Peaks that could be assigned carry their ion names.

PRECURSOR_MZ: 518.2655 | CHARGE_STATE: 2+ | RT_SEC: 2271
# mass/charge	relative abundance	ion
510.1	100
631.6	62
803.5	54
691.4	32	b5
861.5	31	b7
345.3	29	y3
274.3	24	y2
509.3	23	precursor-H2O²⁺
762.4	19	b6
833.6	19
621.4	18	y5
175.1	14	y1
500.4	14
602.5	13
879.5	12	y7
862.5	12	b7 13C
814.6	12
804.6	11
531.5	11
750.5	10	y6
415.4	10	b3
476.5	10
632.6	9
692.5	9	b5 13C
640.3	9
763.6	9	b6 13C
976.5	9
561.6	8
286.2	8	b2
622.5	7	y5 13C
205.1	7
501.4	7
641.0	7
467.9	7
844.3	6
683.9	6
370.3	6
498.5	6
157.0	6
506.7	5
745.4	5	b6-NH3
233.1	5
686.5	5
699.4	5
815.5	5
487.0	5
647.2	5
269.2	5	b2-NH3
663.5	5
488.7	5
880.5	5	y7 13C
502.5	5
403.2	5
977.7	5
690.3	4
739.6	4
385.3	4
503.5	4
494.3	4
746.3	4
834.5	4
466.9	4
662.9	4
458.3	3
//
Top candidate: REEFEAVR
Chance of being right: 0.99
Elemental formula: C44H70N14O15
Precursor mass error: +1.9 ppm
Intensity explained: 36%
Bonds covered: 6 of 7
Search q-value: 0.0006
Measured neutral mass: 1034.516 Da

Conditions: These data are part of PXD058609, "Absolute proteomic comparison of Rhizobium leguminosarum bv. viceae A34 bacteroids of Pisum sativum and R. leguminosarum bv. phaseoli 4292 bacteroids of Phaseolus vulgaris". Bacteroids purified from nodules, proteins acetone-precipitated, reduced, alkylated, digested with trypsin/Lys-C, spiked with Hi3 Phos B standard; nanoACQUITY UPLC 100 min gradient, LTQ-Orbitrap. Sample details: material: root nodule bacteroids. Proteolytic enzyme: trypsin. The instrument in this experiment was LTQ Orbitrap; ions were fragmented by CID. Expect fragment mass errors of up to 0.5 m/z.